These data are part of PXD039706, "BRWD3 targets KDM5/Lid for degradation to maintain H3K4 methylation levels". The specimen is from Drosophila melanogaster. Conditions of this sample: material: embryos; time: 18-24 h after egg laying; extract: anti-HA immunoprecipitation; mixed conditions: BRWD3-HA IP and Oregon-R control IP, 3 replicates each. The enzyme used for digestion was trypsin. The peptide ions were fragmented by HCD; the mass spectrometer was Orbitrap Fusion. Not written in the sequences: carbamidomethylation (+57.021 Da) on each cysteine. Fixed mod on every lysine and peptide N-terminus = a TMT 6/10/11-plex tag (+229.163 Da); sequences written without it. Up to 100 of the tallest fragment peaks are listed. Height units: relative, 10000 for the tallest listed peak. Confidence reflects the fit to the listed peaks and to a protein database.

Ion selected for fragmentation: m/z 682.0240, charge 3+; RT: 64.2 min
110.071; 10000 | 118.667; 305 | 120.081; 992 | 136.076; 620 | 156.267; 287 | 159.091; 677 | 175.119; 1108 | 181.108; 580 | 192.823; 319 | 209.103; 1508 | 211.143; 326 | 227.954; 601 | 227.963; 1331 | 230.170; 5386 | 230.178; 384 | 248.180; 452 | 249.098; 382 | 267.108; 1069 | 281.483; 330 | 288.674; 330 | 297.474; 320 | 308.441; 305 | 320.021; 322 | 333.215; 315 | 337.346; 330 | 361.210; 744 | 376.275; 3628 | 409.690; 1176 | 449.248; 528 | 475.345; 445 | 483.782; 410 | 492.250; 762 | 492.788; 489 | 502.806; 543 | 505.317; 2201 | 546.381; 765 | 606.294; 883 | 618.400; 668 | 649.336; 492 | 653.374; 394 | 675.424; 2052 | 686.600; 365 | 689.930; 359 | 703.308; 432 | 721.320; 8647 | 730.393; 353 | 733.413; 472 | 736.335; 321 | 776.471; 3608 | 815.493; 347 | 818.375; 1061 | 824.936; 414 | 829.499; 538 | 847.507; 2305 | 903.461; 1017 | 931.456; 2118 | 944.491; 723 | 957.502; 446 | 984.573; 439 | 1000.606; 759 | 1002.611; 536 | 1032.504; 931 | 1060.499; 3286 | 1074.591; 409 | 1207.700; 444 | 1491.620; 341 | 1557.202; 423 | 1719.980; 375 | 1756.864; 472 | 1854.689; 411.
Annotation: 376.275 -> y1, 505.317 -> y2, 618.400 -> y3, 675.424 -> y4, 776.471 -> y5, 847.507 -> y6, 984.573 -> y7, 492.788 -> y7 2+, 361.210 -> b1, 492.250 -> b2, 606.294 -> b3, 721.320 -> b4, 818.375 -> b5, 931.456 -> b6, 1060.499 -> b7, 829.499 -> y6-H2O, 483.782 -> y7-H2O 2+, 653.374 -> y10-H2O 2+, 703.308 -> b4-H2O, 333.215 -> a1, 903.461 -> a6, 1032.504 -> a7, 181.108 -> int. HA-CO, 209.103 -> int. HA, 211.143 -> int. PL, 249.098 -> int. EH-H2O, 267.108 -> int. EH, 110.071 -> immonium H, 230.170 -> intact tag
Call: MMNDPLEHATGIEK (99%)
Formula: C82[13C]8H148N20[15N]2O27S2
Theoretical neutral mass: 2043.0535 Da
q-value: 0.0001
Measured neutral mass: 2043.050 Da
Residues whose order the peaks leave open: none